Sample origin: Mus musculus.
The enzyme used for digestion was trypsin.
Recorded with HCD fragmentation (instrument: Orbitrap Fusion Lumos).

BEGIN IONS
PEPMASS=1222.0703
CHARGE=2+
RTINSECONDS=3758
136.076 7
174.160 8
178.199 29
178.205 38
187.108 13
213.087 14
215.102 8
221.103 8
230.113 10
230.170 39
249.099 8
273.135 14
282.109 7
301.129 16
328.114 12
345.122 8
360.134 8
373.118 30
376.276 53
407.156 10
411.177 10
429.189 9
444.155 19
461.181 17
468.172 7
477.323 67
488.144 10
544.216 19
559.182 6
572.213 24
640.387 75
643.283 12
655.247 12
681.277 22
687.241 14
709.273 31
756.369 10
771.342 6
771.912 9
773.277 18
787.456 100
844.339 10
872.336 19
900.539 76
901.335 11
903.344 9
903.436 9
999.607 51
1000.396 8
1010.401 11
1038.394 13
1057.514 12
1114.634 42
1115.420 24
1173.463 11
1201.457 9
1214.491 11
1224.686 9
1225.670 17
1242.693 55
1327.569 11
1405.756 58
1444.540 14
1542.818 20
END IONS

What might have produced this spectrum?
DVDPDC[+57.0215]AQHYQDVLFYTK[+229.1629], probability 99%

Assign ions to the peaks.
787.456  y4
900.539  y5
640.387  y3
477.323  y2
1405.756  y9
1242.693  y8
376.276  y1
999.607  y6
1114.634  y7
230.170  intact tag
709.273  PDC[+57.0215]AQH internal
373.118  PDC[+57.0215] internal
572.213  PDC[+57.0215]AQ internal
1542.818  y10
444.155  PDC[+57.0215]A internal
544.216  HYQD internal
773.277  b7
1225.670  y8-NH3
301.129  HY internal
273.135  HY-CO internal
1444.540  b12
213.087  DP internal
1038.394  b9
187.108  a2
1057.514  y15^2
328.114  DPD internal
901.335  b8
1010.401  a9
1173.463  a10
488.144  DPDC[+57.0215] internal
407.156  YQD internal
429.189  QHY internal
1201.457  b10
1224.686  y8-H2O
771.912  y10^2
215.102  b2
360.134  C[+57.0215]AQ internal
136.076  imm. Y

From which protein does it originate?
Ras GTPase-activating-like protein IQGAP2 (Iqgap2, Q3UQ44), residues 485 to 502.

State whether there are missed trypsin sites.
Zero.